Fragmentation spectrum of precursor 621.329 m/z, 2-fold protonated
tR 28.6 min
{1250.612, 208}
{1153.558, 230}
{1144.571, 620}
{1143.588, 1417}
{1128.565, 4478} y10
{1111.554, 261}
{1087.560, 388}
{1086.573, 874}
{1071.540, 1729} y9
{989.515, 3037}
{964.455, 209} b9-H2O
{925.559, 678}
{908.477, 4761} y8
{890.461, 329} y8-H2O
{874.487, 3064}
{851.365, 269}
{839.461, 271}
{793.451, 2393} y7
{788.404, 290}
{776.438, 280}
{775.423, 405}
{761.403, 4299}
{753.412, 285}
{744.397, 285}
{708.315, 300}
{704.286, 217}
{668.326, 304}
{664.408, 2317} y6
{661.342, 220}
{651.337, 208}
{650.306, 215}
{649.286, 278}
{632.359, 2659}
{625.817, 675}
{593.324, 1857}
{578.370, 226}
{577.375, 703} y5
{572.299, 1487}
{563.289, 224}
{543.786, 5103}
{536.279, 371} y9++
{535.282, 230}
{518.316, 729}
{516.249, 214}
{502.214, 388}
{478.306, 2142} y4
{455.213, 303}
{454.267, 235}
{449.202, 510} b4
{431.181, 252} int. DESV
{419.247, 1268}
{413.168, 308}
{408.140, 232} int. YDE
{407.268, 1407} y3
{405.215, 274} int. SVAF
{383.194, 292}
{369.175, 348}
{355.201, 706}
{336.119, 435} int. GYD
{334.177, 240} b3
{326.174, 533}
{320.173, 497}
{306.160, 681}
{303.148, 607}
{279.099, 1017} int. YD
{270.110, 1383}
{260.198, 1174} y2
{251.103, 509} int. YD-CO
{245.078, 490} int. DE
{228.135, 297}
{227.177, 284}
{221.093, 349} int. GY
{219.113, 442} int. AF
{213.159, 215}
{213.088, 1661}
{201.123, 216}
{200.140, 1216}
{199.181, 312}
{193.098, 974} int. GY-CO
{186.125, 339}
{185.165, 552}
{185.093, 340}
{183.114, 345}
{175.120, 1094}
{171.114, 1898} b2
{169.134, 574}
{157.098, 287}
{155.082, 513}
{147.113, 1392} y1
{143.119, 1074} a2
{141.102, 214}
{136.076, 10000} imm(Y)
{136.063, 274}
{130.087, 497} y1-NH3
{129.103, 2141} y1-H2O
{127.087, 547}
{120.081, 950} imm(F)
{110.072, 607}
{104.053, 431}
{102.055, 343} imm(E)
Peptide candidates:
1. LGYDESVAFLK [0.99]
Molecular formula: C58H88N12O18 | Monoisotopic mass: 1240.6340 Da | Backbone bonds with an ion: 10 of 10 | Organism: Acididesulfobacillus acetoxydans | Neutral mass: 1240.643 Da
Probable co-eluting peptide: VGPDLENVIMR, 2+, precursor 621.83. Ions: b2 157.098, y1 175.120, y2 306.160, y3 419.247, y4 518.316, y5 632.359, y6 761.403, y7 874.487, y8 989.515, y9 1086.573, y10 1143.588

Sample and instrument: The sample is from Acididesulfobacillus acetoxydans. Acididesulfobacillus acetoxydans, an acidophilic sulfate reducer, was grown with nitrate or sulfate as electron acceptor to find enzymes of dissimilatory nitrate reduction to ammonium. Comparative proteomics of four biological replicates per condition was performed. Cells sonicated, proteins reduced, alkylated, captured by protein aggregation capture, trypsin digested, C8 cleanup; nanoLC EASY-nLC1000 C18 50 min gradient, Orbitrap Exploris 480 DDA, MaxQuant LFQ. Sample details: strain: DSM 29876; material: cells; medium: anoxic basal medium with glycerol and yeast extract; time: mid-exponential phase; treatment: nitrate as electron acceptor (20 mM nitrate). Digestion of the proteins employed trypsin. Fragmentation was carried out by HCD, with Orbitrap Exploris 480 as the instrument.